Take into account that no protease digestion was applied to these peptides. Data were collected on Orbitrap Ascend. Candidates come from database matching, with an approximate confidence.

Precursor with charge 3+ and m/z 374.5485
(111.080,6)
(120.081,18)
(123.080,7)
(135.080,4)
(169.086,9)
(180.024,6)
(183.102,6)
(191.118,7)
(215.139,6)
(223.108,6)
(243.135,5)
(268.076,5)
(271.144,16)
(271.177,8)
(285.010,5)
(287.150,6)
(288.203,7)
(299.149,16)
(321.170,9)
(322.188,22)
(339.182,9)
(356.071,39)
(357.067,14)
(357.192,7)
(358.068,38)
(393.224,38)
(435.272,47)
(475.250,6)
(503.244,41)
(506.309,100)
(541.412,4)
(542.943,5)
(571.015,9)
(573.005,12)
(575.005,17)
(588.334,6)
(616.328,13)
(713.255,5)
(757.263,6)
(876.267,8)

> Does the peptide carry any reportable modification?
No, none to report.

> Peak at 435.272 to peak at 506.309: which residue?
The match is alanine (A): gap 71.037, residue mass 71.037.

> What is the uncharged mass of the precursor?
M = (m/z − 1.00728) × 3 = 1120.624 Da.

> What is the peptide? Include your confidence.
- KWMGIAFRI (almost certain, 99%)

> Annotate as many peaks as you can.
288.20 -> y2+, 435.27 -> y3+, 506.31 -> y4+, 503.24 -> b4+, 616.33 -> b5+, 271.18 -> y2-NH3+, 475.25 -> a4+, 588.33 -> a5+, 120.08 -> Imm-F

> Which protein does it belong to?
Heterogeneous nuclear ribonucleoprotein U-like protein 1 (HNRNPUL1, Q9BUJ2), residues 350 to 358.